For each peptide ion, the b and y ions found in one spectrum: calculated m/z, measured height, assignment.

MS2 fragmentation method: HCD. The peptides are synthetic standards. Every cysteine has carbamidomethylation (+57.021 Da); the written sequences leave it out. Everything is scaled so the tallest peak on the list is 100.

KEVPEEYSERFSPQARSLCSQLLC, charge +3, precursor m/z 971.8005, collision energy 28
179.048 29 y1
258.145 6 b2
292.133 11 y2
357.213 36 b3
712.351 2 b6
875.415 9 b7
911.956 2 y15++
962.447 4 b8
1101.525 5 y18++
1166.047 6 y19++
1191.063 7 b20++
1230.568 4 y20++
1255.092 7 b21++
1279.094 100 y21++
1311.635 12 b22++
1328.628 19 y22++
1368.177 15 b23++

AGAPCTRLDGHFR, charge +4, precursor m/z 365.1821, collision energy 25
129.066 11 b2
175.119 3 y1
200.103 2 b3
230.127 1 y3++
258.638 3 y4++
316.151 1 y5++
322.187 3 y2
334.514 1 y8+++
387.858 1 y9+++
414.213 3 b8++
420.208 100 y10+++
443.888 2 y11+++
450.744 1 y7++
459.246 1 y3
501.267 12 y8++
516.268 6 y4
581.283 39 y9++
629.809 46 y10++
631.295 2 y5

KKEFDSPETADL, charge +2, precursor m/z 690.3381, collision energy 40
132.102 70 y1
247.129 100 y2
257.197 26 b2
318.166 4 y3
368.187 2 b6++
386.240 15 b3
416.714 15 b7++
419.214 3 y4
481.235 10 b8++
531.759 7 b9++
533.308 15 b4
567.277 6 b10++
624.791 2 b11++
645.309 6 y6
648.335 33 b5
732.341 2 y7
735.367 50 b6
832.420 6 b7
961.463 23 b8
1062.510 7 b9
1133.547 6 b10
1248.574 5 b11

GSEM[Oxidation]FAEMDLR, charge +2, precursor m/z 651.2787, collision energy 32
145.061 5 b2
175.119 16 y1
274.103 12 b3
288.203 100 y2
403.230 12 y3
421.139 8 b4
514.731 5 y8++
534.270 25 y4
663.313 53 y5
734.350 90 y6
881.419 92 y7
1028.454 15 y8
1157.497 1 y9

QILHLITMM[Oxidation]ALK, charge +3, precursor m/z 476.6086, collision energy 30
147.113 27 y1
239.638 2 y4++
260.197 12 y2
331.234 17 y3
355.682 8 y6++
478.269 32 y4
492.293 11 b4
537.296 23 y9++
593.838 17 y10++
605.377 4 b5
609.310 31 y5
650.380 3 y11++
710.358 100 y6
823.442 32 y7
936.526 21 y8

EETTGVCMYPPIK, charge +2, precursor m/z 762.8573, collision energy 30
147.113 8 y1
259.092 14 b2
260.197 2 y2
357.250 11 y3
360.140 3 b3
454.302 100 y4
454.722 3 y7++
461.188 1 b4
518.209 2 b5
583.291 1 y10++
617.278 1 b6
617.366 11 y5
633.815 1 y11++
748.406 8 y6
777.308 1 b7
908.437 42 y7
1007.505 9 y8
1064.527 26 y9
1071.412 1 b9
1165.574 12 y10
1266.622 9 y11
1378.602 1 b12

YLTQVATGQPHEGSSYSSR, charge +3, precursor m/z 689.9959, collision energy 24
175.119 2 y1
277.155 33 b2
378.202 10 b3
505.220 1 y9++
506.261 7 b4
512.246 1 y4
553.747 21 y10++
599.278 1 y5
605.329 12 b5
617.776 2 y11++
646.287 18 y12++
676.366 2 b6
696.811 30 y13++
732.329 100 y14++
743.332 6 y7
777.414 1 b7
781.863 74 y15++
845.893 23 y16++
872.374 4 y8
896.416 78 y17++
952.958 5 y18++
1009.433 1 y9
1106.486 12 y10
1234.545 1 y11
1291.566 1 y12
1392.614 2 y13

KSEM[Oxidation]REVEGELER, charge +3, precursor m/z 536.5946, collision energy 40
175.119 100 y1
216.134 5 b2
304.162 12 y2
324.660 2 b5++
389.182 4 b6++
416.214 3 y7++
417.246 39 y3
546.288 8 y4
558.786 17 y9++
596.269 4 b10++
603.310 73 y5
632.304 16 y10++
696.825 12 y11++
732.352 54 y6
740.341 56 y12++
831.421 27 y7
960.463 23 y8

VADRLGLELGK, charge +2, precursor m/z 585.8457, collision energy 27
147.113 47 y1
171.113 9 b2
204.134 100 y2
286.140 2 b3
317.218 73 y3
363.219 1 b7++
427.740 14 b8++
442.241 9 b4
443.279 42 y8++
446.261 14 y4
484.282 4 b9++
500.793 9 y9++
512.793 4 b10++
536.311 19 y10++
555.325 7 b5
559.345 4 y5
612.346 7 b6
616.366 10 y6
725.430 20 b7
729.451 7 y7
854.473 93 b8
885.552 2 y8
967.557 63 b9
1000.579 7 y9
1024.579 40 b10
1071.616 4 y10

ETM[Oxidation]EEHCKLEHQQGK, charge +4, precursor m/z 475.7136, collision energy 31
147.113 32 y1
204.134 29 y2
230.629 7 y4++
231.098 5 b2
299.159 35 y5++
332.193 16 y3
376.526 17 y9+++
420.222 18 y7++
422.212 58 y10+++
460.251 27 y4
465.226 34 y11+++
484.270 18 y8++
508.240 68 y12+++
557.252 100 y13+++
564.285 65 y9++
585.247 7 b14+++
590.935 8 y14+++
597.310 27 y5
632.814 35 y10++
697.336 9 y11++
726.353 16 y6
761.857 18 y12++
839.437 7 y7

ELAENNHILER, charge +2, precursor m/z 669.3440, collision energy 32
175.119 42 y1
243.134 44 b2
304.162 28 y2
314.171 13 b3
334.198 6 y5++
391.219 7 y6++
417.246 65 y3
443.214 4 b4
448.241 21 y7++
512.762 26 y8++
530.330 48 y4
548.281 100 y9++
557.257 2 b5
604.823 28 y10++
667.389 48 y5
671.299 2 b6
781.432 35 y6
808.358 13 b7
895.474 63 y7
921.442 11 b8
1024.517 49 y8
1034.526 6 b9
1095.554 83 y9
1163.569 4 b10
1208.638 1 y10